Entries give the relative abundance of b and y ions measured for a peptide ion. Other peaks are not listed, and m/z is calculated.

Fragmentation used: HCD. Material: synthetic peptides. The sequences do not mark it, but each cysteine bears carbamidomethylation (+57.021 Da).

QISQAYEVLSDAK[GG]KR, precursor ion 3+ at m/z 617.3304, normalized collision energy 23
ion at 175.119, 0.01 [y1]
ion at 242.150, 0.10 [b2]
ion at 308.698, 0.02 [y4²⁺]
ion at 329.182, 0.03 [b3]
ion at 409.728, 0.03 [y6²⁺]
ion at 466.270, 0.04 [y7²⁺]
ion at 515.804, 0.04 [y8²⁺]
ion at 580.325, 0.12 [y9²⁺]
ion at 616.389, 0.02 [y4]
ion at 661.857, 0.49 [y10²⁺]
ion at 697.375, 0.65 [y11²⁺]
ion at 731.416, 0.02 [y5]
ion at 761.405, 0.15 [y12²⁺]
ion at 804.921, 1.00 [y13²⁺]
ion at 818.448, 0.06 [y6]
ion at 861.463, 0.06 [y14²⁺]
ion at 919.452, 0.01 [b8]
ion at 931.532, 0.03 [y7]
ion at 1030.600, 0.01 [y8]

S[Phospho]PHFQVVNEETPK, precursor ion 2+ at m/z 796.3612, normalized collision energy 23
ion at 244.166, 0.13 [y2]
ion at 345.213, 0.04 [y3]
ion at 402.117, 0.05 [b3]
ion at 474.256, 0.03 [y4]
ion at 549.186, 0.06 [b4]
ion at 603.298, 0.01 [y5]
ion at 664.336, 1.00 [y11²⁺]
ion at 677.244, 0.02 [b5]
ion at 712.862, 0.94 [y12²⁺]
ion at 717.341, 0.05 [y6]
ion at 776.313, 0.02 [b6]
ion at 816.410, 0.05 [y7]
ion at 875.381, 0.02 [b7]
ion at 915.478, 0.05 [y8]
ion at 1043.537, 0.09 [y9]
ion at 1118.467, 0.02 [b9]
ion at 1190.605, 0.21 [y10]
ion at 1247.509, 0.02 [b10]
ion at 1348.557, 0.03 [b11]

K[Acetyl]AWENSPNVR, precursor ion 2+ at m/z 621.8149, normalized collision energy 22
ion at 175.119, 0.22 [y1]
ion at 242.150, 0.68 [b2]
ion at 274.187, 0.05 [y2]
ion at 428.229, 0.37 [b3]
ion at 485.283, 0.47 [y4]
ion at 501.244, 0.14 [y8²⁺]
ion at 557.272, 0.22 [b4]
ion at 572.315, 0.31 [y5]
ion at 671.315, 0.09 [b5]
ion at 686.358, 0.46 [y6]
ion at 758.347, 0.14 [b6]
ion at 815.401, 0.38 [y7]
ion at 1001.480, 1.00 [y8]
ion at 1072.517, 0.09 [y9]

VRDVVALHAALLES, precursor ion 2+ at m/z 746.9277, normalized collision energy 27
ion at 235.092, 0.02 [y2]
ion at 348.177, 0.02 [y3]
ion at 371.204, 0.02 [b3]
ion at 445.764, 0.16 [b8²⁺]
ion at 461.261, 0.02 [y4]
ion at 481.283, 0.31 [b9²⁺]
ion at 516.801, 0.97 [b10²⁺]
ion at 532.298, 0.01 [y5]
ion at 569.341, 0.03 [b5]
ion at 573.343, 1.00 [b11²⁺]
ion at 603.335, 0.02 [y6]
ion at 629.885, 0.40 [b12²⁺]
ion at 640.378, 0.03 [b6]
ion at 694.406, 0.62 [b13²⁺]
ion at 740.394, 0.04 [y7]
ion at 753.462, 0.11 [b7]
ion at 853.478, 0.01 [y8]
ion at 890.521, 0.09 [b8]
ion at 924.515, 0.02 [y9]
ion at 961.558, 0.05 [b9]
ion at 1032.595, 0.04 [b10]
ion at 1145.679, 0.03 [b11]

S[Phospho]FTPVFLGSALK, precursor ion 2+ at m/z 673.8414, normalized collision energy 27
ion at 147.113, 0.05 [y1]
ion at 260.197, 0.03 [y2]
ion at 315.074, 0.19 [b2]
ion at 331.234, 0.01 [y3]
ion at 416.122, 0.22 [b3]
ion at 418.266, 0.01 [y4]
ion at 466.284, 0.22 [y9²⁺]
ion at 475.287, 0.09 [y5]
ion at 516.808, 0.10 [y10²⁺]
ion at 588.372, 0.07 [y6]
ion at 735.440, 0.17 [y7]
ion at 834.508, 0.09 [y8]
ion at 931.561, 1.00 [y9]
ion at 1032.609, 0.06 [y10]

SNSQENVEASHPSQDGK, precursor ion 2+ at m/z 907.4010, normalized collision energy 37
ion at 147.113, 0.03 [y1]
ion at 202.082, 0.29 [b2]
ion at 204.134, 0.16 [y2]
ion at 289.114, 0.13 [b3]
ion at 319.161, 0.14 [y3]
ion at 417.173, 0.03 [b4]
ion at 447.220, 0.06 [y4]
ion at 534.252, 0.15 [y5]
ion at 546.215, 0.08 [b5]
ion at 631.305, 1.00 [y6]
ion at 660.258, 0.02 [b6]
ion at 759.327, 0.03 [b7]
ion at 768.363, 0.12 [y7]
ion at 834.348, 0.03 [b16²⁺]
ion at 855.396, 0.11 [y8]
ion at 926.433, 0.18 [y9]
ion at 1055.475, 0.20 [y10]
ion at 1154.544, 0.07 [y11]
ion at 1268.587, 0.08 [y12]
ion at 1397.629, 0.06 [y13]

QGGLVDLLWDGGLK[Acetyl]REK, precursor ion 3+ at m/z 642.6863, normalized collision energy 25
ion at 186.087, 0.02 [b2]
ion at 243.109, 0.02 [b3]
ion at 356.193, 0.02 [b4]
ion at 415.248, 0.05 [y7²⁺]
ion at 472.762, 0.02 [y8²⁺]
ion at 565.801, 0.13 [y9²⁺]
ion at 622.343, 0.16 [y10²⁺]
ion at 678.885, 0.18 [y11²⁺]
ion at 736.399, 1.00 [y12²⁺]
ion at 785.933, 0.58 [y13²⁺]
ion at 829.489, 0.03 [y7]
ion at 842.475, 0.04 [y14²⁺]
ion at 870.986, 0.11 [y15²⁺]
ion at 899.497, 0.12 [y16²⁺]
ion at 944.516, 0.04 [y8]
ion at 1130.595, 0.03 [y9]

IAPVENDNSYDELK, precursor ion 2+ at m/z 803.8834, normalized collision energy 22
ion at 185.128, 0.02 [b2]
ion at 711.823, 1.00 [y12²⁺]
ion at 747.341, 0.07 [y13²⁺]
ion at 1097.475, 0.03 [y9]
ion at 1226.517, 0.04 [y10]
ion at 1325.586, 0.01 [y11]
ion at 1422.638, 0.03 [y12]

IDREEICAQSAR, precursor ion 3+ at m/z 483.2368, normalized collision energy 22
ion at 175.119, 0.04 [y1]
ion at 229.118, 0.03 [b2]
ion at 231.127, 0.06 [y4²⁺]
ion at 246.156, 0.06 [y2]
ion at 266.646, 0.09 [y5²⁺]
ion at 322.156, 0.11 [b5²⁺]
ion at 333.188, 0.46 [y3]
ion at 346.661, 0.41 [y6²⁺]
ion at 378.698, 0.14 [b6²⁺]
ion at 385.219, 0.02 [b3]
ion at 403.203, 0.06 [y7²⁺]
ion at 458.713, 0.32 [b7²⁺]
ion at 461.247, 0.68 [y4]
ion at 494.232, 0.16 [b8²⁺]
ion at 514.262, 0.03 [b4]
ion at 532.284, 1.00 [y5]
ion at 558.261, 0.07 [b9²⁺]
ion at 601.777, 0.03 [b10²⁺]
ion at 610.296, 0.08 [y10²⁺]
ion at 643.305, 0.57 [b5]
ion at 667.810, 0.28 [y11²⁺]
ion at 692.314, 0.58 [y6]
ion at 756.389, 0.51 [b6]
ion at 805.398, 0.02 [y7]
ion at 916.419, 0.09 [b7]
ion at 987.456, 0.07 [b8]

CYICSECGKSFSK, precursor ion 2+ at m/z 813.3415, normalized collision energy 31
ion at 147.113, 0.08 [y1]
ion at 234.145, 0.17 [y2]
ion at 324.101, 1.00 [b2]
ion at 381.213, 0.06 [y3]
ion at 437.185, 0.39 [b3]
ion at 468.245, 0.20 [y4]
ion at 595.252, 0.11 [y10²⁺]
ion at 596.340, 0.04 [y5]
ion at 597.216, 0.04 [b4]
ion at 651.794, 0.18 [y11²⁺]
ion at 653.362, 0.13 [y6]
ion at 733.326, 0.07 [y12²⁺]
ion at 942.435, 0.16 [y8]
ion at 1029.467, 0.49 [y9]
ion at 1189.498, 0.78 [y10]
ion at 1245.470, 0.02 [b10]
ion at 1302.582, 0.40 [y11]
ion at 1392.538, 0.01 [b11]

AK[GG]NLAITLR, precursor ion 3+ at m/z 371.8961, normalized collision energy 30
ion at 175.119, 0.35 [y1]
ion at 251.671, 0.02 [y4²⁺]
ion at 288.203, 0.14 [y2]
ion at 314.182, 0.13 [b2]
ion at 389.251, 0.84 [y3]
ion at 428.225, 0.39 [b3]
ion at 502.335, 1.00 [y4]
ion at 541.309, 0.24 [b4]
ion at 573.372, 0.40 [y5]
ion at 612.346, 0.12 [b5]
ion at 686.456, 0.02 [y6]
ion at 800.499, 0.02 [y7]

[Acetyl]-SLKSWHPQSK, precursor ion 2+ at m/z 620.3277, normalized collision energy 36
ion at 234.145, 0.26 [y2]
ion at 243.134, 0.17 [b2]
ion at 362.203, 0.08 [y3]
ion at 458.261, 0.09 [b4]
ion at 459.256, 1.00 [y4]
ion at 499.264, 0.06 [y8²⁺]
ion at 555.806, 0.03 [y9²⁺]
ion at 596.315, 0.16 [y5]
ion at 781.399, 0.22 [b6]
ion at 782.394, 0.15 [y6]
ion at 869.426, 0.33 [y7]
ion at 997.521, 0.12 [y8]

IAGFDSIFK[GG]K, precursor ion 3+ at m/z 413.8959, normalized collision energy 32
ion at 147.113, 0.10 [y1]
ion at 185.128, 0.24 [b2]
ion at 242.150, 0.09 [b3]
ion at 268.663, 0.03 [y3²⁺]
ion at 389.251, 0.51 [y2]
ion at 504.245, 0.06 [b5]
ion at 536.319, 1.00 [y3]
ion at 591.277, 0.03 [b6]
ion at 649.403, 0.17 [y4]
ion at 736.435, 0.27 [y5]
ion at 851.462, 0.36 [y6]
ion at 998.531, 0.03 [y7]
ion at 1055.552, 0.03 [y8]